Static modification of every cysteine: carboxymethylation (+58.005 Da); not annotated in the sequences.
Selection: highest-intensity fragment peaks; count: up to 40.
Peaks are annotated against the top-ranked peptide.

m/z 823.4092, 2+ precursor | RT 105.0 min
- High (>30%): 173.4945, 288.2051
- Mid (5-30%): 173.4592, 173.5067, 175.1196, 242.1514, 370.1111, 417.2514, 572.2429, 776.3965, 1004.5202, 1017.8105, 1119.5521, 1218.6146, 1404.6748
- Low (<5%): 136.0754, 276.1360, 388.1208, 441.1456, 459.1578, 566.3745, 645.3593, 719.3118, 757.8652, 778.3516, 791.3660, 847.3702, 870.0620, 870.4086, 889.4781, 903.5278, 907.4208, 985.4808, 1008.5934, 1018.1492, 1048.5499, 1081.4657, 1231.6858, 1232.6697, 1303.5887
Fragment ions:
* 175.1196 = y1
* 417.2514 = y3
* 645.3593 = y5
* 776.3965 = y6
* 889.4781 = y7
* 1004.5202 = y8
* 1119.5521 = y9
* 1218.6146 = y10
* 1404.6748 = y12
* 242.1514 = b2
* 870.4086 = b8
* 757.8652 = y13-H2O++
Peptide candidates: {"LQGEVDDLMLDLER": 0.99}
Modifications: none; Monoisotopic mass: 1644.8029 Da; Mass error: +0.6 ppm; Matched intensity: 26%; Backbone bonds with an ion: 9 of 13; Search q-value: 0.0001; Order not fixed by the main ion series: L1-Q2, G3-E4, L10-D11, L12-E13

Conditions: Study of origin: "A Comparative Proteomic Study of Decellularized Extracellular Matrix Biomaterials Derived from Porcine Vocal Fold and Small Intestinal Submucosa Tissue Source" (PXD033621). The sample was taken from Sus scrofa. Vocal fold dECM made by NaCl lysis, nuclease and isopropanol washes, then cryomilling. Lysates run as a single stacking gel band, reduced with DTT, alkylated with iodoacetic acid, trypsin digested. Nano-LC C18 3 h gradient, Orbitrap Fusion, HCD top speed. Sample conditions: material: vocal fold; treatment: native (not decellularized). Peptides were produced with trypsin as the protease. Note that the instrument was Orbitrap Fusion.